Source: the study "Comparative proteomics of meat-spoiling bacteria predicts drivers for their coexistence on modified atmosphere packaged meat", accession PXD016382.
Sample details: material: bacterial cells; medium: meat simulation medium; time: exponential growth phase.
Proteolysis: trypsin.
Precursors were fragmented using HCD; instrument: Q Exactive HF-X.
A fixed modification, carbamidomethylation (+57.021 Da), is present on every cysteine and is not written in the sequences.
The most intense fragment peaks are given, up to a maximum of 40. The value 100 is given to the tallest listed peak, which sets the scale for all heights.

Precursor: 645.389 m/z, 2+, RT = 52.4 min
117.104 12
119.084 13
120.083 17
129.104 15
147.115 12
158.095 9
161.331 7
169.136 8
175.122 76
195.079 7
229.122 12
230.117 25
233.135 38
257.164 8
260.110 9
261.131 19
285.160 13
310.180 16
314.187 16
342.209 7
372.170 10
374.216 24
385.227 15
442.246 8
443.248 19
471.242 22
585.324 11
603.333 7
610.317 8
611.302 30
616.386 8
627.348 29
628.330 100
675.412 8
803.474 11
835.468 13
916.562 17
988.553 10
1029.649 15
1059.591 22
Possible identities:
- M[Oxidation]ILLQVSQLTK (0.99)
Modifications: oxidation on M1
Monoisotopic mass: 1288.7425 Da
Bonds covered: 5 of 10
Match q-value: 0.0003
From protein: ABC transporter ATP-binding protein (CNY62_02695, A0A1D2L7Y9)
Taxon: Brochothrix thermosphacta
Measured neutral mass: 1288.763 Da
Residues whose order the peaks leave open: M1-I2, V6-T10
Peak labels: y1-18 (129.104), y1 (147.115), a2 (233.135), b2 (261.131), b3 (374.216), y6 (675.412), y7 (803.474), y8 (916.562), y9 (1029.649)